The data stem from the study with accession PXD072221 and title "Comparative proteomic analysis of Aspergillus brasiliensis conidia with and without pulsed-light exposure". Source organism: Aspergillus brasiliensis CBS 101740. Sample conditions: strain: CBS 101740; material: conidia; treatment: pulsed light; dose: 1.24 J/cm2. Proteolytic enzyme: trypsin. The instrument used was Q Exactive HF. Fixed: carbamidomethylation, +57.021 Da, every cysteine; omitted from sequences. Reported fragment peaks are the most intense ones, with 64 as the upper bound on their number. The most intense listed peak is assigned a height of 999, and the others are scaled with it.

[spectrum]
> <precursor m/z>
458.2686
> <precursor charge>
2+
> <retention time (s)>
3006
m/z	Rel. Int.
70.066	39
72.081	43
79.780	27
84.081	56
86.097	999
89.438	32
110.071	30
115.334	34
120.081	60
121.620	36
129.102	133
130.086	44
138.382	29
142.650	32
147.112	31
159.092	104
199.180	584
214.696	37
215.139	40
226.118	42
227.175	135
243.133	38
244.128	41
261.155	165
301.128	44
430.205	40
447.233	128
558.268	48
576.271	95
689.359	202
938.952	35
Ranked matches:
1. LIIEWNK (0.99)
Elemental formula: C44H70N10O11 | Calculated monoisotopic mass: 914.5226 Da | Error: +0.1 ppm | Matched intensity: 86% | Backbone bonds with an ion: 5 of 6 | Protein: Alpha-1,4 glucan phosphorylase (ASPBRDRAFT_671154, A0A1L9UPZ3) | Residues: 111-117 | Protein's organism: Aspergillus brasiliensis | Stretches of unproven order: none
Marked peaks:
84.081 → imm. K-NH3
86.097 → imm. L/I
129.102 → y1-H2O
130.086 → y1-NH3
147.112 → y1
159.092 → imm. W
199.180 → a2
215.139 → internal-IE-CO
227.175 → b2
243.133 → internal-IE
244.128 → y2-NH3
261.155 → y2
301.128 → internal-WN
430.205 → y3-NH3
447.233 → y3
558.268 → y4-H2O
576.271 → y4
689.359 → y5